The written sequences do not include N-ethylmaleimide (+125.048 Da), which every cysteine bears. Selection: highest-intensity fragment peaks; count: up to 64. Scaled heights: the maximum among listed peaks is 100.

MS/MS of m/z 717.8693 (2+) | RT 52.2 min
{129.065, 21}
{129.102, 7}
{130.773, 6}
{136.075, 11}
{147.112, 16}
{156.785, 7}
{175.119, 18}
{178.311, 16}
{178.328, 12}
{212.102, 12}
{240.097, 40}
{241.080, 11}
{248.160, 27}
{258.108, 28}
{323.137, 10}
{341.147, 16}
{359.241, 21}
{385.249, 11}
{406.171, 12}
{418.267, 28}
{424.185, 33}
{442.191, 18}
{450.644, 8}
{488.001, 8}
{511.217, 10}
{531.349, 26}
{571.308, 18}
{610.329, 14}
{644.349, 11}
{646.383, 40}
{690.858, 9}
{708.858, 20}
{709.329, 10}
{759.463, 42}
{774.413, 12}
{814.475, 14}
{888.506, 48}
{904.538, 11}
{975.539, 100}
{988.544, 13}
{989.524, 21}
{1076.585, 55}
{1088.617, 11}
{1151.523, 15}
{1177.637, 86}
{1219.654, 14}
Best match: EQTTSEIDLGITK (0.99)
Formula: C60H103N15O25
Calculated mass: 1433.7250 Da
Mass error: -0.6 ppm
Explained intensity: 62%
Bond coverage: 10 of 12
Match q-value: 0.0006
Neutral mass: 1433.724 Da
Labelled peaks:
  129.102 y1-H2O+
  147.112 y1+
  240.097 b2-H2O+
  241.080 b2-NH3+
  248.160 y2+
  258.108 b2+
  341.147 b3-H2O+
  418.267 y4+
  442.191 b4-H2O+
  531.349 y5+
  644.349 y12-H2O++
  646.383 y6+
  708.858 precursor-H2O++
  759.463 y7+
  888.506 y8+
  975.539 y9+
  1076.585 y10+
  1177.637 y11+

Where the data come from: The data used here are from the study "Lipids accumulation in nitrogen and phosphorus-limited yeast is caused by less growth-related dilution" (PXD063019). The study covers Yarrowia lipolytica and Rhodotorula toruloides. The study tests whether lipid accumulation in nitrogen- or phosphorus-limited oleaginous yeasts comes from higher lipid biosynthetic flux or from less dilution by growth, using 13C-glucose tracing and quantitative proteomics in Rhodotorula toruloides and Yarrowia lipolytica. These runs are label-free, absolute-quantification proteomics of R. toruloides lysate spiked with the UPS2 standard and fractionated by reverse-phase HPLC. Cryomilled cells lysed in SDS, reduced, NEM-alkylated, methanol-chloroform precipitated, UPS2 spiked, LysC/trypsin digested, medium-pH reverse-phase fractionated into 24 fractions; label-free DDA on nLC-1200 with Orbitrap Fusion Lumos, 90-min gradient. Sample details: strain: IFO0880; material: cells; method: label-free data-dependent acquisition, Orbitrap Fusion Lumos. Proteins were proteolysed with trypsin. The technique used to fragment the peptides was HCD.